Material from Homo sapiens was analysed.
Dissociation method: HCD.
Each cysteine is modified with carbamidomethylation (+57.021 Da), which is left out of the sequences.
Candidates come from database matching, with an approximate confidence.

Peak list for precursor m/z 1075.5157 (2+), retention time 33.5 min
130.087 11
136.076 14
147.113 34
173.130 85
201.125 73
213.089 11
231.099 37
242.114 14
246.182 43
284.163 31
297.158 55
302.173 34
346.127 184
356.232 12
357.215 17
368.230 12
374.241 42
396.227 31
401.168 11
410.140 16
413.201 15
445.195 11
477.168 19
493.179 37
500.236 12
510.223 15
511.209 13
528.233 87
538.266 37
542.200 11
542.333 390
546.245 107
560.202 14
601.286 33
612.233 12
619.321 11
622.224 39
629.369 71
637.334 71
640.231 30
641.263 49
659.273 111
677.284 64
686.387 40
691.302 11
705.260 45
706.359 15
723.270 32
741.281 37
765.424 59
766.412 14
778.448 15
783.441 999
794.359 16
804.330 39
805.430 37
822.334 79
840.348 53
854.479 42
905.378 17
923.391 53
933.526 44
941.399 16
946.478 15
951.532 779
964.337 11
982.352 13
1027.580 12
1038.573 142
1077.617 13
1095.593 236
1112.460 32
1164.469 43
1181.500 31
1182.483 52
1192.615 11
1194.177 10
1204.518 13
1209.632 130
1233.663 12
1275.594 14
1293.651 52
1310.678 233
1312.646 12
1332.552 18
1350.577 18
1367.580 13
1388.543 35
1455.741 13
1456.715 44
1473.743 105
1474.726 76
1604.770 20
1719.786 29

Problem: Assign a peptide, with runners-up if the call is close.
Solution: TVTEDMYTNGSPAPGSPAQVK
Est. probability: 99%

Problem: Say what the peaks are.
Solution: 130.087 y1-NH3, 136.076 immonium Y, 147.113 y1, 173.130 a2, 201.125 b2, 213.089 int TE-H2O, 231.099 int TE, 242.114 int GSP, 246.182 y2, 284.163 b3-H2O, 297.158 int PAQ, 302.173 b3, 346.127 int TED, 356.232 y3-H2O, 357.215 y3-NH3, 374.241 y3, 396.227 int PAQV, 410.140 int DMY, 413.201 b4-H2O, 445.195 int VTED, 477.168 int TEDM, 528.233 b5-H2O, 538.266 int PGSPAQ, 542.333 y5, 546.245 b5, 629.369 y6, 659.273 b6-H2O, 677.284 b6, 686.387 y7, 765.424 y8-H2O, 766.412 y8-NH3, 783.441 y8, 822.334 b7-H2O, 840.348 b7, 854.479 y9, 923.391 b8-H2O, 933.526 y10-H2O, 941.399 b8, 951.532 y10, 1038.573 y11, 1095.593 y12, 1112.460 b10, 1182.483 b11-NH3, 1192.615 y13-NH3, 1209.632 y13, 1293.651 y14-NH3, 1310.678 y14, 1367.580 b13, 1455.741 y15-H2O, 1456.715 y15-NH3, 1473.743 y15, 1604.770 y16

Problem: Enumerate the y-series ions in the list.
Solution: y1, y2, y3, y5, y6, y7, y8, y9, y10, y11, y12, y13, y14, y15 and y16.